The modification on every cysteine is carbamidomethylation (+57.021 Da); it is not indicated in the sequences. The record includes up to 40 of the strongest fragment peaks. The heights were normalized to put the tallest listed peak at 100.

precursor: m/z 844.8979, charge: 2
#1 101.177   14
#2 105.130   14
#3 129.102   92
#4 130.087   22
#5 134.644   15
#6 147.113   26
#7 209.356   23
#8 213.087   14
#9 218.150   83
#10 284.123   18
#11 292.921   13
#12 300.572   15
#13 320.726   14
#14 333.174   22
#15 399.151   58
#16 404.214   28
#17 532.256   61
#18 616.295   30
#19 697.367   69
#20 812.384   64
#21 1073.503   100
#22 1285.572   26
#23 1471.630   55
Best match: SYYGSSYHIINADAK
Confidence in the match: 0.90
Modifications: none
Formula: C76H109N19O25
Precursor error: -1.7 ppm
Intensity explained: 40%
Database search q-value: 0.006
Protein: Inward rectifier potassium channel 16 (KCNJ16, Q9NPI9)
Position in protein: 2-16
Peak identities: 129.10 [y1-H2O] | 130.09 [y1-NH3] | 147.11 [y1] | 218.15 [y2] | 333.17 [y3] | 404.21 [y4] | 1285.57 [b11] | 1471.63 [b13]

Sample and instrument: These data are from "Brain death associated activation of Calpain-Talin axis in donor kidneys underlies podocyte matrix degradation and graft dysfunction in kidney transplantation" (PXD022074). The origin of the sample is Homo sapiens. For digestion, trypsin was used. Recorded on Q Exactive HF.